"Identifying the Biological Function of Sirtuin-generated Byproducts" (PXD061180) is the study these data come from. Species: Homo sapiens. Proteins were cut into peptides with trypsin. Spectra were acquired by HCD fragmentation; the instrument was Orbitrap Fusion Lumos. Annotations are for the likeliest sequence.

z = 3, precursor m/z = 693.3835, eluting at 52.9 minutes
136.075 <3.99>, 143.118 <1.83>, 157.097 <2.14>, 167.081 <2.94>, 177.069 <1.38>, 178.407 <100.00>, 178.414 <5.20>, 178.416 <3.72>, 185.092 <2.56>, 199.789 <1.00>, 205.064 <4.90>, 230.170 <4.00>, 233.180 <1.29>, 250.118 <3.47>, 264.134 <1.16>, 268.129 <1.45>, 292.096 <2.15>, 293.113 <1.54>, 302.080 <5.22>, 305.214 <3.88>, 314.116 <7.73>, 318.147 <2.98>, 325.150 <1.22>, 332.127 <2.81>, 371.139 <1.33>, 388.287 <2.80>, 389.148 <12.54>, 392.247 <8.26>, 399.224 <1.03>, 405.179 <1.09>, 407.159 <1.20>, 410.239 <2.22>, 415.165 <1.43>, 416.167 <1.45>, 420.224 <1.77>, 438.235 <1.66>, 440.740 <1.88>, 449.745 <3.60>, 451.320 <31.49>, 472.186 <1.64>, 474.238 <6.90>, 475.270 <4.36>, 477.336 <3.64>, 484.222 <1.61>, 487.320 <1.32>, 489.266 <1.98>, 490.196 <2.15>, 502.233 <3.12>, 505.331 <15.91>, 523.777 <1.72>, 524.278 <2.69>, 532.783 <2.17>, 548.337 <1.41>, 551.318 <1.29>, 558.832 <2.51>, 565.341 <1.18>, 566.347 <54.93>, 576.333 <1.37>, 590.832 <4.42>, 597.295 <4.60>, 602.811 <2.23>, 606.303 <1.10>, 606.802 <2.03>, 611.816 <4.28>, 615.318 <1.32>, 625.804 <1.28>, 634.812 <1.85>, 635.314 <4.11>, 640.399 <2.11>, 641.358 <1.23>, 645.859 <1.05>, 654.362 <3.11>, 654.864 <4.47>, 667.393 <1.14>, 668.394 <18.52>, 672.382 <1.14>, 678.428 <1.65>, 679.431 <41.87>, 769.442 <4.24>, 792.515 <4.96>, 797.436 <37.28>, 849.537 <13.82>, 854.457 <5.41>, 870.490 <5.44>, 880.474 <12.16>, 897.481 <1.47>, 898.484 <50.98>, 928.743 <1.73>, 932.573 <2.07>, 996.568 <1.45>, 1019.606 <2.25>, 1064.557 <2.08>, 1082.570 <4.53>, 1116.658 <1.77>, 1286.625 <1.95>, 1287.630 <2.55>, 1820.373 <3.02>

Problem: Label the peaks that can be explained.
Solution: imm(Y) (136.075), PS-CO internal (157.097), PS-H2O internal (167.081), M(ox)G-CO internal (177.069), PS internal (185.092), M(ox)G internal (205.064), SM(ox)G internal (292.096), YE internal (293.113), intact tag (305.214), PSM(ox)-H2O internal (314.116), M(ox)GL internal (318.147), PSM(ox) internal (332.127), PSM(ox)G internal (389.148), b1 (392.247), GLLD internal (399.224), SM(ox)GL internal (405.179), y1 (451.320), a2 (477.336), b2-H2O (487.320), PSM(ox)GL internal (502.233), b2 (505.331), y2-H2O (548.337), y8-CH4SO++ (558.832), y2 (566.347), y8++ (590.832), PSM(ox)GLL internal (615.318), a3 (640.399), y9++ (641.358), b3 (668.394), y3 (679.431), a4 (769.442), y4 (792.515), b4 (797.436), y5 (849.537), a5 (870.490), b5-H2O (880.474), b5 (898.484), y6-CH4SO (932.573), y6 (996.568), y7-CH4SO (1019.606), b7-H2O (1064.557), b7 (1082.570), y8-CH4SO (1116.658), b9 (1286.625), b9 13C (1287.630)

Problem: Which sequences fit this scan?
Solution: (tmtpro)-SIYETPSM(ox)GLLDK(tmtpro)
Est. probability: 0.99

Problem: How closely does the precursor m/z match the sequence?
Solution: Calculated m/z 693.3827 implies an error of +1.2 ppm.

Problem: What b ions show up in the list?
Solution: b1, b2, b3, b4, b5, b7 and b9.

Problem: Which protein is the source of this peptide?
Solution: Eukaryotic translation initiation factor 3 subunit B (EIF3B, P55884), residues 447 to 459.

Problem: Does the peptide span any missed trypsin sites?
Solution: Missed sites: 0.